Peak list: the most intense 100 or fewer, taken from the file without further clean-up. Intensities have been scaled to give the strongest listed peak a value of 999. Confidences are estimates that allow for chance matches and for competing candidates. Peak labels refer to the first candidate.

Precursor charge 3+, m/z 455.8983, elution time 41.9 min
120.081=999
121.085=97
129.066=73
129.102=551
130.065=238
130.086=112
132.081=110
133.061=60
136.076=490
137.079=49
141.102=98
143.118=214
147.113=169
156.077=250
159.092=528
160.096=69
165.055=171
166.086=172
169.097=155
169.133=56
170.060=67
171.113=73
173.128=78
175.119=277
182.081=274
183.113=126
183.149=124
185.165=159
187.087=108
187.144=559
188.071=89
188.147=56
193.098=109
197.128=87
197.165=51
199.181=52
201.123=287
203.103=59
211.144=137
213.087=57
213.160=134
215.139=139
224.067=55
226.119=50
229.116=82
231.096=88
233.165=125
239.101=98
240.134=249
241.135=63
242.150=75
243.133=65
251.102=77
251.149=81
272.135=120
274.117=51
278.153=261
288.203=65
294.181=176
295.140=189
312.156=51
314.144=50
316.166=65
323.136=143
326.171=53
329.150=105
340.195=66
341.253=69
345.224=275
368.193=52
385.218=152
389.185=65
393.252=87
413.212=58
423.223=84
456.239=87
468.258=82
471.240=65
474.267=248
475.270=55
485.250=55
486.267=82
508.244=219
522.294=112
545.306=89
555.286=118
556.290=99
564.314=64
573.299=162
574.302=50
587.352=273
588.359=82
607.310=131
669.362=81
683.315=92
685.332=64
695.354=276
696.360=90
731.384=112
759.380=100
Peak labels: y(1)-H2O 129.102, y(1)-NH3 130.086, y(1) 147.113, immonium W 159.092, immonium W M+1 160.096, b(2) 272.135, y(2) 278.153, b(3)-NH3 368.193, b(3) 385.218, y(3)-H2O 389.185, b(4)-H2O 468.258, b(4) 486.267, y(4) 508.244, a(5) 545.306, b(5)-H2O 555.286, b(5) 573.299, b(5) M+1 574.302, y(5) 607.310, a(6) 731.384, b(6) 759.380
Best match: RDLTSWVTEMK 99%
Modifications: none
Chemical formula: C59H96N16O19S
Theoretical neutral mass: 1364.6758 Da
Precursor error: -2.0 ppm
Share of listed intensity explained: 23%
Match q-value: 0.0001
Source protein: Spectrin alpha chain, non-erythrocytic 1 (Sptan1, P16546)
Observed mass: 1364.673 Da
Specificity: one end was not made by the enzyme

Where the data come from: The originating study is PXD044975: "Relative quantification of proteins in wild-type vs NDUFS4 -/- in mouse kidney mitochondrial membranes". Biological source: Mus musculus. Conditions of this sample: material: kidney mitochondrial membranes; genotype: Ndufs4 knockout (-/-); health: Leigh syndrome model; time: age 4-5 weeks. The digestion used trypsin. How were the spectra acquired? On Q Exactive HF, using HCD.